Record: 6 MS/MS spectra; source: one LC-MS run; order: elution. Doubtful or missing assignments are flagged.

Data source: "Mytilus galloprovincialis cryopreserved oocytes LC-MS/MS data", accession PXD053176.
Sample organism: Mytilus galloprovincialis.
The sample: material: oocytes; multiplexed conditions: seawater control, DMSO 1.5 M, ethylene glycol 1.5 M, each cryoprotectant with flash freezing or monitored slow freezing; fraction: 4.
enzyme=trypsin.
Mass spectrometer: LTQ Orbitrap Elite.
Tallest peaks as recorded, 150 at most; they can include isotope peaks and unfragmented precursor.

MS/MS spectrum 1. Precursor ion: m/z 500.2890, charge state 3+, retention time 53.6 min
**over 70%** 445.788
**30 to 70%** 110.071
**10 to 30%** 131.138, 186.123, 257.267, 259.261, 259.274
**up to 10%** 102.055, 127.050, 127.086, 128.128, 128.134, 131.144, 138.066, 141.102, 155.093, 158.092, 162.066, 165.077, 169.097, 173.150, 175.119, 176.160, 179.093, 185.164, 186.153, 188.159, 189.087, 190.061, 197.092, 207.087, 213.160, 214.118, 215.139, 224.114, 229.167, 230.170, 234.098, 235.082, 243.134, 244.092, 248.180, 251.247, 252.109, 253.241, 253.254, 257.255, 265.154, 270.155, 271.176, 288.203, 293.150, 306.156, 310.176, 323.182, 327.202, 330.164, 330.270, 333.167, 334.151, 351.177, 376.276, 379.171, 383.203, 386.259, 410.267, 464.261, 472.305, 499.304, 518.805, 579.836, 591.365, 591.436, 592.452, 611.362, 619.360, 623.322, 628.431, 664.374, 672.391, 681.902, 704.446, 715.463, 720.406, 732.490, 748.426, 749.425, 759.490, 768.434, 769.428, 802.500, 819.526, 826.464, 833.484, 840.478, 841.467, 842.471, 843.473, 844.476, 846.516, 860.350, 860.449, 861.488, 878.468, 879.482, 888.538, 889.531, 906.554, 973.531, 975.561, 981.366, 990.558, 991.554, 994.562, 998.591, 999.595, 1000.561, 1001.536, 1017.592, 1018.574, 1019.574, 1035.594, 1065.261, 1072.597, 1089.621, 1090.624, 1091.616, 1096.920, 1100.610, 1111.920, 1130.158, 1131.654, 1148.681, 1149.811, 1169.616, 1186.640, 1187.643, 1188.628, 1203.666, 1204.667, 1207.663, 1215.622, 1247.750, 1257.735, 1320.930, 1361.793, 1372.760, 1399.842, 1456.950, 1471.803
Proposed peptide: HNVLESSSK[+229.1629]LR
Confidence: almost certain, 99%
Protein: Vitellogenin (MGAL_10B083961, A0A8B6F3S5)
Position in protein: 1387-1397
Ion assignments: [(175.119, "y1"), (288.203, "y2"), (732.490, "y4"), (819.526, "y5"), (410.267, "y5 2+"), (906.554, "y6"), (1035.594, "y7"), (1148.681, "y8"), (1247.750, "y9"), (1361.793, "y10"), (252.109, "b2"), (351.177, "b3"), (464.261, "b4"), (158.092, "y1-NH3"), (271.176, "y2-NH3"), (628.431, "y3-NH3"), (715.463, "y4-NH3"), (802.500, "y5-NH3"), (888.538, "y6-H2O"), (889.531, "y6-NH3"), (1017.592, "y7-H2O"), (1018.574, "y7-NH3"), (1131.654, "y8-NH3"), (672.391, "y10-H2O 2+"), (234.098, "b2-H2O"), (235.082, "b2-NH3"), (333.167, "b3-H2O"), (334.151, "b3-NH3"), (224.114, "a2"), (323.182, "a3"), (327.202, "int. NVL"), (330.164, "int. LES"), (619.360, "int. SSSK[+229.1629]"), (102.055, "immonium E"), (110.071, "immonium H"), (230.170, "tag ion"), (128.128, "reporter ion"), (128.134, "reporter ion"), (131.138, "reporter ion"), (131.144, "reporter ion"), (1019.574, "y7-NH3 iso1")]

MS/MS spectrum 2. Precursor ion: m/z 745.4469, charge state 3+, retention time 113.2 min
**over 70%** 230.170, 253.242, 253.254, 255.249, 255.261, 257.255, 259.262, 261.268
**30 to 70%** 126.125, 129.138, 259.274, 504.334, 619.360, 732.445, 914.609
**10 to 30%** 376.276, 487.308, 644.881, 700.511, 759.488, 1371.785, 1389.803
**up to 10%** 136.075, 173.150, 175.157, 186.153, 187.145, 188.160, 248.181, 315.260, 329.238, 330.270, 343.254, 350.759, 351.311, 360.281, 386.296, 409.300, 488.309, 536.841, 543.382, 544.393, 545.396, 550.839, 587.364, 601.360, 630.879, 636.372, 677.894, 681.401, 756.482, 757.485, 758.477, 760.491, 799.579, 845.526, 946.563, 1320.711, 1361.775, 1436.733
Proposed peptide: [+229.1629]-LK[+229.1629]VN[+0.9840]GETSTIIDQK[+229.1629]
Confidence: almost certain, 99%
Protein: DNA endonuclease RBBP8 (MGAL_10B029839, A0A8B6EYW9)
Position in protein: 166-179
Ion assignments: [(376.276, "y1"), (504.334, "y2"), (619.360, "y3"), (732.445, "y4"), (845.526, "y5"), (1320.711, "y10"), (343.254, "b1"), (700.511, "b2"), (350.759, "b2 2+"), (799.579, "b3"), (914.609, "b4"), (550.839, "b6 2+"), (601.360, "b7 2+"), (644.881, "b8 2+"), (1389.803, "b9"), (487.308, "y2-NH3"), (1371.785, "b9-H2O"), (315.260, "a1"), (230.170, "tag ion"), (126.125, "reporter ion"), (129.138, "reporter ion"), (488.309, "y2-NH3 iso1")]

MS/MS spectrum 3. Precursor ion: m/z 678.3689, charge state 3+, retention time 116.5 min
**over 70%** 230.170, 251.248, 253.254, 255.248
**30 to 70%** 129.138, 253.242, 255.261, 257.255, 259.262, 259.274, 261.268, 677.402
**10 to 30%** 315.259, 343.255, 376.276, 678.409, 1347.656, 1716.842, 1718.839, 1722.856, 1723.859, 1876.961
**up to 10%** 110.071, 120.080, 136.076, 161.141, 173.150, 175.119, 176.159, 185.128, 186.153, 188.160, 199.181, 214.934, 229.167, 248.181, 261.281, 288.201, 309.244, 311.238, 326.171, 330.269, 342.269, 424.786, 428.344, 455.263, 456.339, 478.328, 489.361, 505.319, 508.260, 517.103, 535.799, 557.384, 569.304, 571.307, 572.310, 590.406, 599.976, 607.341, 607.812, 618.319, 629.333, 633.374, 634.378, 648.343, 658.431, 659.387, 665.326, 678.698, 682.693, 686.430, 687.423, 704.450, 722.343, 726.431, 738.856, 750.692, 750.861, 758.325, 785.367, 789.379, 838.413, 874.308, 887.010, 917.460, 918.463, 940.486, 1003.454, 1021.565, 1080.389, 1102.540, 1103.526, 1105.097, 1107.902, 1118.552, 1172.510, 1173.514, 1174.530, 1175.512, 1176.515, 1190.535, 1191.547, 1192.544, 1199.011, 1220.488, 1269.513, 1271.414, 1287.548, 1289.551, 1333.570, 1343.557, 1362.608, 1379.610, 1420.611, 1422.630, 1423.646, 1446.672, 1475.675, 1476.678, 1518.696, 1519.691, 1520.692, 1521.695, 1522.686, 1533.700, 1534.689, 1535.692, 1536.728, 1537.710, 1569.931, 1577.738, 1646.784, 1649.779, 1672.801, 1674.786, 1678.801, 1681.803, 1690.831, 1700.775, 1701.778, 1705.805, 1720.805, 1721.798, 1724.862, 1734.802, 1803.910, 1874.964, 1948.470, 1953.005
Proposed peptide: [+229.1629]-LITETQYNDNTLK[+229.1629] plus a sodium ion in place of a proton (+21.982 Da), site not determined
Confidence: about even, 40%
Ion assignments: [(376.276, "y1"), (489.361, "y2"), (590.406, "y3"), (704.450, "y4"), (1118.552, "y7"), (1347.656, "y9"), (738.856, "y10 2+"), (1577.738, "y11"), (789.379, "y11 2+"), (1690.831, "y12"), (343.255, "b1"), (456.339, "b2"), (557.384, "b3"), (686.430, "b4"), (687.423, "y4-NH3"), (665.326, "y9-H2O 2+"), (1672.801, "y12-H2O"), (315.259, "a1"), (428.344, "a2"), (658.431, "a4"), (136.076, "immonium Y"), (230.170, "tag ion"), (129.138, "reporter ion")]

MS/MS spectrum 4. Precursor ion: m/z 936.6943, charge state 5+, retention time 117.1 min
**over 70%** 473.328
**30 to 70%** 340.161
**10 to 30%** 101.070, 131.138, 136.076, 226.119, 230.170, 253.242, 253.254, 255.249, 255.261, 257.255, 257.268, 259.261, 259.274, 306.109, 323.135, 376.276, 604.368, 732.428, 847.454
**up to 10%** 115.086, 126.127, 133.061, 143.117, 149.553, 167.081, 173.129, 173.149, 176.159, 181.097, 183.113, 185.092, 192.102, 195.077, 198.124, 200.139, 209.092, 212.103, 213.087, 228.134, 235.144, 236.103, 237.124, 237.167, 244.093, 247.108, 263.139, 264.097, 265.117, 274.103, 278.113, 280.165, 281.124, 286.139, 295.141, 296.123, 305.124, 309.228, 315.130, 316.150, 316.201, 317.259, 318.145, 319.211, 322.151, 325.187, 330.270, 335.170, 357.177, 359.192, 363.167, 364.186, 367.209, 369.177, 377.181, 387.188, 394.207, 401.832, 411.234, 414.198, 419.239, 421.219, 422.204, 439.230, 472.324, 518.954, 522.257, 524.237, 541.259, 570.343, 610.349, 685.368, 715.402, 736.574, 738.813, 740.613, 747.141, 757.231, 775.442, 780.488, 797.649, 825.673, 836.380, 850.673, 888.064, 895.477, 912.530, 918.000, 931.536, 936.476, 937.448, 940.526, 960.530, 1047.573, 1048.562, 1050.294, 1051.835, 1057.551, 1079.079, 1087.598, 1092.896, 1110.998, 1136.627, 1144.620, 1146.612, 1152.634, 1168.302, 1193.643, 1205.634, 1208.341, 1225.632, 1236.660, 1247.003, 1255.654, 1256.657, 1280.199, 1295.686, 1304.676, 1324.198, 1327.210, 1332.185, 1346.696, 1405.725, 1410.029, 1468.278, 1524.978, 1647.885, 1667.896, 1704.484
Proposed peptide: NPQVYTNGLQADVHDK[+229.1629]PDQLEK[+229.1629]PLTM[+15.9949]QPSLDQMPK[+229.1629]
Confidence: highly likely, 85%
Protein: Vitellogenin (MGAL_10B083961, A0A8B6F3S5)
Position in protein: 311-345
Ion assignments: [(376.276, "y1"), (473.328, "y2"), (237.167, "y2 2+"), (604.368, "y3"), (732.428, "y4"), (847.454, "y5"), (960.530, "y6"), (1047.573, "y7"), (1144.620, "y8"), (212.103, "b2"), (340.161, "b3"), (439.230, "b4"), (715.402, "y4-NH3"), (1255.654, "y9-NH3"), (1327.210, "y19-NH3 2+"), (195.077, "b2-NH3"), (322.151, "b3-H2O"), (323.135, "b3-NH3"), (421.219, "b4-H2O"), (422.204, "b4-NH3"), (411.234, "a4"), (167.081, "int. PS-H2O"), (185.092, "int. PS"), (198.124, "int. PQ-CO"), (200.139, "int. QV-CO"), (213.087, "int. PD"), (226.119, "int. PQ"), (228.134, "int. QV"), (235.144, "int. VY-CO"), (237.124, "int. YT-CO"), (244.093, "int. DQ"), (247.108, "int. YT-H2O"), (263.139, "int. VY"), (265.117, "int. YT"), (286.139, "int. ADV"), (315.130, "int. QAD"), (316.150, "int. SLD"), (325.187, "int. PQV"), (357.177, "int. DQL"), (364.186, "int. VYT"), (414.198, "int. QADV"), (541.259, "int. PSLDQ"), (570.343, "int. DK[+229.1629]P"), (610.349, "int. HDK[+229.1629]"), (685.368, "int. DK[+229.1629]PD"), (940.526, "int. PDQLEK[+229.1629]"), (101.070, "immonium Q"), (136.076, "immonium Y"), (230.170, "tag ion"), (126.127, "reporter ion"), (131.138, "reporter ion"), (1256.657, "y9-NH3 iso1")]

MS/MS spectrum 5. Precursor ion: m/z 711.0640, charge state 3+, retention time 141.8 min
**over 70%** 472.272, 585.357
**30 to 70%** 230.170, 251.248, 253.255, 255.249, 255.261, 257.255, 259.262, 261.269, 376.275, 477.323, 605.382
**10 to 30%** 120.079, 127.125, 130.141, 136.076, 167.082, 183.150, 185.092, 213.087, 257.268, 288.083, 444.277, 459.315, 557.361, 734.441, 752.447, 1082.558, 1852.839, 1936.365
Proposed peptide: [+229.1629]-NQLPLN[+0.9840]GDPSLFQTK[+229.1629]
Confidence: more likely than not, 80%
Ion assignments: [(376.275, "y1"), (477.323, "y2"), (605.382, "y3"), (752.447, "y4"), (472.272, "b2"), (585.357, "b3"), (1082.558, "b8"), (459.315, "y2-H2O"), (734.441, "y4-H2O"), (444.277, "a2"), (557.361, "a3"), (167.082, "int. PS-H2O"), (185.092, "int. PS"), (213.087, "int. DP"), (288.083, "int. N[+0.9840]GD"), (120.079, "immonium F"), (230.170, "tag ion"), (127.125, "reporter ion"), (130.141, "reporter ion")]

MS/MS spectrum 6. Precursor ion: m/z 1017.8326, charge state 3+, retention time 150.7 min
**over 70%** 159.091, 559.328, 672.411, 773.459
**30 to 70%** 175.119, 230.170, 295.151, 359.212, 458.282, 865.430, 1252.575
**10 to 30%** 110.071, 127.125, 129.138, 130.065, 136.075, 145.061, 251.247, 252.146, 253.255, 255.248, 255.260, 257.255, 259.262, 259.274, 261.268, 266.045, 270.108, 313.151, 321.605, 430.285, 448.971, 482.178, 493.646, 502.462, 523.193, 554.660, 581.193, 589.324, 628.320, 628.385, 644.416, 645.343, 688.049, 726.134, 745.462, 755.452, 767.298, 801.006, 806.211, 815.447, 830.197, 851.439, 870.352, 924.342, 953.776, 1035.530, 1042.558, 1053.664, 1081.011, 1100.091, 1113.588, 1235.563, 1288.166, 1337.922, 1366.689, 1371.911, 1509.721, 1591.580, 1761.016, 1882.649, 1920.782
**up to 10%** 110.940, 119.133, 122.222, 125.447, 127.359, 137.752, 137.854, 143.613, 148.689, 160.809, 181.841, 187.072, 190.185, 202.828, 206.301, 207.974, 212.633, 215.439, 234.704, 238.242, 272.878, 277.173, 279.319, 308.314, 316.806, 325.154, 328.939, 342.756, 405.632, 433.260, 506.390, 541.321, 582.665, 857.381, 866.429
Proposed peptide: [+229.1629]-EVTITPN[+0.9840]GAWGGEGSLGC[+57.0215]GIGYGYLHR
Confidence: highly likely, 90%
Protein: PDZ GRASP-type domain-containing protein (MGAL_10B008365, A0A8B6BRR1)
Position in protein: 175-201
Ion assignments: [(175.119, "y1"), (645.343, "y5"), (865.430, "y7"), (1035.530, "y9"), (1509.721, "y14"), (359.212, "b1"), (458.282, "b2"), (559.328, "b3"), (672.411, "b4"), (773.459, "b5"), (1042.558, "b8"), (1113.588, "b9"), (295.151, "y2-NH3"), (628.320, "y5-NH3"), (1235.563, "y11-NH3"), (541.321, "b3-H2O"), (755.452, "b5-H2O"), (430.285, "a2"), (644.416, "a4"), (745.462, "a5"), (145.061, "int. GS"), (187.072, "int. GE"), (270.108, "int. PN[+0.9840]G"), (110.071, "immonium H"), (136.075, "immonium Y"), (159.091, "immonium W"), (230.170, "tag ion"), (127.125, "reporter ion"), (129.138, "reporter ion"), (866.429, "y7 iso1")]